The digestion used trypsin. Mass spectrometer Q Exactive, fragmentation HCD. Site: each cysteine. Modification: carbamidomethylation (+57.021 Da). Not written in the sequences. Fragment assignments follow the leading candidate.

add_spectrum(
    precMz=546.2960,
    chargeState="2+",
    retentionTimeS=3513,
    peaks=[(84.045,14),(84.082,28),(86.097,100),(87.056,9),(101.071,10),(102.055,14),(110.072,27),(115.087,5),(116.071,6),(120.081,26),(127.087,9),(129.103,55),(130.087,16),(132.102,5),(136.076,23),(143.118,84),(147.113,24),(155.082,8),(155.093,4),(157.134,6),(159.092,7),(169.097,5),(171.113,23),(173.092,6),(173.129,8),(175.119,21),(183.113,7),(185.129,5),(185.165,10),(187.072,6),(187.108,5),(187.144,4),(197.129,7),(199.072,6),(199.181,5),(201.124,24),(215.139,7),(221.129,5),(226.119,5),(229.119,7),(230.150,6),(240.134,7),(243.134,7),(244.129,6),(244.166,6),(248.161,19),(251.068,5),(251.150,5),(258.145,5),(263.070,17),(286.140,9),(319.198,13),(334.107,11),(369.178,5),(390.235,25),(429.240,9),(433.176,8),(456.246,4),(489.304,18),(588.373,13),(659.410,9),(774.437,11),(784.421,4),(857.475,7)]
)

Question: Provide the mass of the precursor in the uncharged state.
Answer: Computed: 1090.577 Da. Method: (m/z − 1.00728) × 2.

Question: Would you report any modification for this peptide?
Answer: Affirmative: oxidation on M3.

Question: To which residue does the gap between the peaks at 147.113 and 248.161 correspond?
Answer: Gap: 101.048 | Match: threonine (T) | Residue mass: 101.048

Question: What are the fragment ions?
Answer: 84.08 imm. K-NH3; 86.10 imm. L/I; 129.10 y1-H2O; 130.09 y1-NH3; 143.12 a2; 147.11 y1; 155.08 int AT-H2O; 171.11 b2; 173.09 int AT; 187.07 int DA; 226.12 int AAT-H2O; 230.15 y2-H2O; 244.13 int AAT; 248.16 y2; 263.07 int M(+15.99)D; 286.14 int DAV; 319.20 y3; 334.11 int M(+15.99)DA; 369.18 b4-CH4SO; 390.24 y4; 433.18 b4; 489.30 y5; 588.37 y6; 659.41 y7; 774.44 y8; 857.48 y9-CH4SO

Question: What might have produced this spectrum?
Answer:
1. GIM(+15.99)DAVVAATK (99%)

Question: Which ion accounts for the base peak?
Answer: You are looking at imm. L/I at m/z 86.097, which corresponds to the immonium ion of leucine or isoleucine.